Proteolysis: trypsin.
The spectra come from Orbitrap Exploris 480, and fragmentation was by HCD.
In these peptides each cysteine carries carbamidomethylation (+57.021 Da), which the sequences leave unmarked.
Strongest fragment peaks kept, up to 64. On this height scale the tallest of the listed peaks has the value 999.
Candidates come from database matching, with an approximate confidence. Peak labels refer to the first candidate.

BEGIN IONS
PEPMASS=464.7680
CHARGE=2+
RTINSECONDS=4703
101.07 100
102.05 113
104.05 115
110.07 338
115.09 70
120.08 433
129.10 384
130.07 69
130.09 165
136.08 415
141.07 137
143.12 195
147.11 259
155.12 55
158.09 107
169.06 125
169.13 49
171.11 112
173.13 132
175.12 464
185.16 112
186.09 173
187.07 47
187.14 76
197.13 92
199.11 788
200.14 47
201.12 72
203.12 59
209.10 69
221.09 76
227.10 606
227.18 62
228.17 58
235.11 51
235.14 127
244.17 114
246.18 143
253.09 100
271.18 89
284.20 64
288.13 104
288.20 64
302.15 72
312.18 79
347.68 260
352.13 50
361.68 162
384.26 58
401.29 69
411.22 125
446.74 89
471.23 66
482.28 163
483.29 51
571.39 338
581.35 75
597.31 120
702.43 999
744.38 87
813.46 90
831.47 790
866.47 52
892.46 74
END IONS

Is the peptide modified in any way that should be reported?
None to report.

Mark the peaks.
175.12 = y(1), 288.20 = y(2), 401.29 = y(3), 571.39 = y(5), 702.43 = y(6), 831.47 = y(7), 227.10 = b(2), 158.09 = y(1)-NH3, 271.18 = y(2)-NH3, 384.26 = y(3)-NH3, 813.46 = y(7)-H2O, 199.11 = a(2), 143.12 = int(GL-CO), 171.11 = int(GL), 227.18 = int(LL), 284.20 = int(GLL), 302.15 = int(MGL), 102.05 = immonium E, 104.05 = immonium M

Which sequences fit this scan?
PEMGLLLR
Match confidence: 99%